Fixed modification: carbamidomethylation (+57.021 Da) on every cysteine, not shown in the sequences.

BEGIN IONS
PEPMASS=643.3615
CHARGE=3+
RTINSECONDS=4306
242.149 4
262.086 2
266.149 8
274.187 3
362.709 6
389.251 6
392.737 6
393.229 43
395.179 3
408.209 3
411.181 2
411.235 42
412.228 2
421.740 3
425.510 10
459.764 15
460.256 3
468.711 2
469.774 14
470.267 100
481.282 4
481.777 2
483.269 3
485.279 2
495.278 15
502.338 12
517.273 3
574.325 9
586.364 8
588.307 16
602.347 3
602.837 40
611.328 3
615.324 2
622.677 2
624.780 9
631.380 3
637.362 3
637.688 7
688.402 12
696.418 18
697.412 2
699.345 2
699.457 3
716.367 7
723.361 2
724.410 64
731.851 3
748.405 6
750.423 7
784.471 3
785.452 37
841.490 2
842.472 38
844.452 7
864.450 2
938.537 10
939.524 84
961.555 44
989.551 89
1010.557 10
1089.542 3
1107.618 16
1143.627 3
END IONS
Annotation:
389.251	y_3
502.338	y_4
631.380	y_5
688.402	y_6
785.452	y_7
393.229	y_7++
842.472	y_8
421.740	y_8++
939.524	y_9
470.267	y_9++
1010.557	y_10
1107.618	y_11
602.837	y_12++
242.149	b_2
485.279	b_4
724.410	b_7
362.709	b_7++
411.235	b_8++
459.764	b_9++
989.551	b_10
495.278	b_10++
1143.627	b_12
696.418	a_7
961.555	a_10
637.362	precursor-H2O+++
637.688	precursor-NH3+++
266.149	int(APP)
412.228	int(SRPA)
517.273	int(PPAPGP)
Best match: LQSRPAAPPAPGPGQ[+0.9840]LTLR
Confidence: high
Other contenders: nothing close
Precursor mass error: -0.7 ppm | Intensity explained: 81% | Backbone bonds with an ion: 12 of 18 | Taxon: Homo sapiens | Measured neutral mass: 1927.063 Da

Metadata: Organism of origin: Homo sapiens. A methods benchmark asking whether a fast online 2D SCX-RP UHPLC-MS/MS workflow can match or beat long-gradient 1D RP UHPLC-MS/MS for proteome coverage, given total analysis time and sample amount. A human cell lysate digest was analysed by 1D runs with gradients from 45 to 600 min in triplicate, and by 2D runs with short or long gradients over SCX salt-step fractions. Sample details: run type: fraction series; material: cell lysate tryptic digest; method: 2D SCX-RP UHPLC-MS/MS, long gradients; fraction: SCX 500 mM salt step. The protein sample was treated with trypsin for digestion. Which fragmentation method? HCD.